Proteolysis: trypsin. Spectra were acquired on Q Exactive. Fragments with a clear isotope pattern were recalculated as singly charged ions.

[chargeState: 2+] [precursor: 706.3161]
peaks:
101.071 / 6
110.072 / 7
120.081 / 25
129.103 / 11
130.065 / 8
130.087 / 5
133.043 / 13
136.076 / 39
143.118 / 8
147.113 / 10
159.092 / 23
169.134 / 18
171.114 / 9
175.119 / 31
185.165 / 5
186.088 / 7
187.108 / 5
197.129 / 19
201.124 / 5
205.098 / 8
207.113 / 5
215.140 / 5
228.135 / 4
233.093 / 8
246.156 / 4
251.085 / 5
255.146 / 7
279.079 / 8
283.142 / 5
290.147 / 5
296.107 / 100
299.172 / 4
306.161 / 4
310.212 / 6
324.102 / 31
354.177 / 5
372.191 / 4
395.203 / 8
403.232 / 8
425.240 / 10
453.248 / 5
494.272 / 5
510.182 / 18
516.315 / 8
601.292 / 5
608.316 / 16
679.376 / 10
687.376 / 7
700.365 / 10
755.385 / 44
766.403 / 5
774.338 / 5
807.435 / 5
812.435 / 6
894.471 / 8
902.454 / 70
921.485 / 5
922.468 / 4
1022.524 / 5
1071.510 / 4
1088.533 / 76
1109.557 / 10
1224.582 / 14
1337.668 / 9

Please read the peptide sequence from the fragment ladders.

The precursor, m/z 706.3161 with charge state 2+, has neutral mass 1410.618 Da.

We read the y series from the C-terminus, starting from water plus a proton (19.018):
y1 175.119: +156.101 = R
y3 395.203: +220.084 = a gap that fits G + Y (order open)
y4 494.272: +99.069 = V
y5 608.316: +114.044 = N
y6 755.385: +147.069 = F
y7 902.454: +147.069 = F
y8 1088.533: +186.079 = W
Last y -> MH+ (whole peptide): 323.09 = a gap that fits C(+57.02) + Y (order open)

b-ion ladder, read starting at the N-terminus, from a single proton (1.007):
b2 324.102: +323.095 = a gap that fits C(+57.02) + Y (order open)
b3 510.182: +186.080 = W

Together the steps give (323.095 Da)WFFNV(220.084 Da)R, with each open stretch written as its mass.

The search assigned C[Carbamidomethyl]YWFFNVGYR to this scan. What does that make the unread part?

C[Carbamidomethyl]Y accounts for the 323.095 gap (calc. 323.094).
GY accounts for the 220.084 gap (calc. 220.085).
Total: 1410.618 Da calculated, 1410.618 Da from the precursor.

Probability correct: 99%
Marked peaks: 296.107: a2+; 1088.533: y8+; 902.454: y7+; 755.385: y6+; 136.076: immonium Y; 324.102: b2+; 175.119: y1+; 120.081: immonium F; 159.092: immonium W; 510.182: b3+; 608.316: y5+; 133.043: a1+; 395.203: y3+; 494.272: y4+; 1071.510: y8-NH3+